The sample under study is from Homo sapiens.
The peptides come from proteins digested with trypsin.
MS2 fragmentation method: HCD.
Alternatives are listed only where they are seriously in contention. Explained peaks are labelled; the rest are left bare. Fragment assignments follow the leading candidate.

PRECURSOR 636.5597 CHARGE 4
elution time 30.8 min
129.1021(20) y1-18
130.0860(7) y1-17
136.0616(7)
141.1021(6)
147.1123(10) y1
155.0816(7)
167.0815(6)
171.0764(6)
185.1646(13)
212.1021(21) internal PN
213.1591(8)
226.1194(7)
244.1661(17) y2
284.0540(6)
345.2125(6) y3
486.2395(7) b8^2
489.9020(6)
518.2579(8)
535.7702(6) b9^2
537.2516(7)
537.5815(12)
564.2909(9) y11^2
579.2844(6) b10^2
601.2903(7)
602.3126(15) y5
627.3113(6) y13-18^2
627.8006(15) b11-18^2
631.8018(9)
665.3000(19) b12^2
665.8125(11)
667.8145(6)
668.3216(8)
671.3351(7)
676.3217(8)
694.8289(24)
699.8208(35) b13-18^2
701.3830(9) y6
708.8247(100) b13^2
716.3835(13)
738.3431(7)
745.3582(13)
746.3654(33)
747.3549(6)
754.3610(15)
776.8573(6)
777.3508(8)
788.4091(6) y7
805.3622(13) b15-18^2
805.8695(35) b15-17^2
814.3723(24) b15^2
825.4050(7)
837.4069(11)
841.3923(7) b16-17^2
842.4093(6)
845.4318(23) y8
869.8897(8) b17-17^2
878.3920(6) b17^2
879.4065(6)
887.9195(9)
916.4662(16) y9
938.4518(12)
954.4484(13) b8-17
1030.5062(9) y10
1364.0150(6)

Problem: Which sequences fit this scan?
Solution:
- RANRTEENVSDGSPNAGSVEQTPK (99%)

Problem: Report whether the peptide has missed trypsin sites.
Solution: The missed-cleavage count is 2, with no cut after R1 and R4.

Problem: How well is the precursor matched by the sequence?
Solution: Expected m/z 636.5575; deviation +3.5 ppm.

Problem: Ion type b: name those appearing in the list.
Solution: b8, b9, b10, b12, b13, b15 and b17.